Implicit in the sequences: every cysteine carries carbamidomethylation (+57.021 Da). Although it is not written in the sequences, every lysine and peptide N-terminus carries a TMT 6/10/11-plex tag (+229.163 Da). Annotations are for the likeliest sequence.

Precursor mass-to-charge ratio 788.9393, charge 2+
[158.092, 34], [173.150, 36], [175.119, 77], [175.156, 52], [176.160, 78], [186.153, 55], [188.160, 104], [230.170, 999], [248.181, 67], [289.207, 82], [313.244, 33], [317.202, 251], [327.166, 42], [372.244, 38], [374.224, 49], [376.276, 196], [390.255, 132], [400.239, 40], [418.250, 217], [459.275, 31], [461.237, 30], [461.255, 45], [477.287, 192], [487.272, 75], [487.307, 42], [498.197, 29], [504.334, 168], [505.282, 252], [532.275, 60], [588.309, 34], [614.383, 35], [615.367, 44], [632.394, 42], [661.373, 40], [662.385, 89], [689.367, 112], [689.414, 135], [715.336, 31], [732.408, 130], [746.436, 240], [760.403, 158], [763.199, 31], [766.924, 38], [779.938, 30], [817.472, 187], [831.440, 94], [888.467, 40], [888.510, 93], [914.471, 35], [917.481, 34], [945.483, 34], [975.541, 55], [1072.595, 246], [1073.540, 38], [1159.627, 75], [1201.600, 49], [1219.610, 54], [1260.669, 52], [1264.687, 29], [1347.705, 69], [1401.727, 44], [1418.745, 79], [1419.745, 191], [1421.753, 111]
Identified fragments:
- 376.276: y_1 +K
- 504.334: y_2 +Q
- 632.394: y_3 +Q
- 689.414: y_4 +G
- 746.436: y_5 +G
- 817.472: y_6 +A
- 888.510: y_7 +A
- 975.541: y_8 +S
- 1072.595: y_9 +P
- 1159.627: y_10 +S
- 1260.669: y_11 +T
- 317.202: b_1 +S
- 418.250: b_2 +T
- 505.282: b_3 +S
- 689.367: b_5 +PS
- 760.403: b_6 +A
- 831.440: b_7 +A
- 888.467: b_8 +G
- 945.483: b_9 +G
- 1073.540: b_10 +Q
- 1201.600: b_11 +Q
- 487.307: y_2-NH3
- 614.383: y_3-H2O
- 615.367: y_3-NH3
- 400.239: b_2-H2O
- 487.272: b_3-H2O
- 289.207: a_1
- 390.255: a_2
- 477.287: a_3
- 661.373: a_5
- 732.408: a_6
- 779.938: precursor-H2O++
- 327.166: int(PSAA)
- 230.170: cleaved tag
Call: STSPSAAGGQQK
ID confidence: 99%
Other possibilities: n/a
PTMs: only the fixed ones
Monoisotopic mass: 1575.8622 Da
Error: +1.2 ppm
Explained intensity: 73%
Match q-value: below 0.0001
Observed mass: 1575.864 Da
Stretches of unproven order: none

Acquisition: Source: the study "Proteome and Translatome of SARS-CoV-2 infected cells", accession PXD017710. The biological source of the sample is Homo sapiens. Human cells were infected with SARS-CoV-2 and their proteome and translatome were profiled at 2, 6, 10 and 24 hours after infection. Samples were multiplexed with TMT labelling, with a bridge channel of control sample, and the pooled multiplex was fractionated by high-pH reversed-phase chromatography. Sample details: run type: fraction series; material: cells; fraction: 4. The digesting enzyme was trypsin. Instrument: Q Exactive HF; fragmentation: HCD.